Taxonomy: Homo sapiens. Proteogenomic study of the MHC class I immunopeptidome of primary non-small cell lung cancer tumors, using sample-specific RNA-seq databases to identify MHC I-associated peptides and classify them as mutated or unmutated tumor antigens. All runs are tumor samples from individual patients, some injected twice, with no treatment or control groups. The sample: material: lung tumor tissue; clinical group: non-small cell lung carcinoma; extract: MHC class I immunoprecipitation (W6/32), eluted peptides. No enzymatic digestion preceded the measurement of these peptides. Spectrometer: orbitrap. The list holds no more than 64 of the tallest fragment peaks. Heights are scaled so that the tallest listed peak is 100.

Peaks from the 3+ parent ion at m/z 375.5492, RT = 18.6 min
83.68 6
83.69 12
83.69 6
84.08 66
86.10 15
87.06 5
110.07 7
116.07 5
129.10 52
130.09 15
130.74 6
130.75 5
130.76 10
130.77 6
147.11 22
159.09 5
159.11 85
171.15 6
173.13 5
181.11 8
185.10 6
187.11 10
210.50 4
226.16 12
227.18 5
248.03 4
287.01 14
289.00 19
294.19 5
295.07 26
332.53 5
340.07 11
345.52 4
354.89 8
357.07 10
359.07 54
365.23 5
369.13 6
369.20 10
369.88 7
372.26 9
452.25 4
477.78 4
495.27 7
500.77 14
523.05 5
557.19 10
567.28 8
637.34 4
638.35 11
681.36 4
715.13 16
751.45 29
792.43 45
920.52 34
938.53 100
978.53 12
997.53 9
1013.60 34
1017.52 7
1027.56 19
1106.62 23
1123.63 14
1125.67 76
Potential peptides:
  SVWRHSPKK (prob. 90%)
Chemical formula: C51H81N17O12; Monoisotopic mass: 1123.6251 Da; Explained intensity: 40%; Backbone bonds with an ion: 3 of 8; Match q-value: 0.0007; Protein match: Tyrosine-protein kinase JAK1 (JAK1, P23458); Protein positions: 125-133; Species: Homo sapiens; Observed mass: 1123.626 Da
Interpreted peaks: 84.08 imm. K-17; 110.07 imm. H; 129.10 y1-18; 130.09 y1-17; 147.11 y1; 159.09 imm. W; 159.11 a2; 187.11 b2; 372.26 y3; 567.28 internal WRHS; 920.52 y7-18; 938.53 y7; 978.53 b8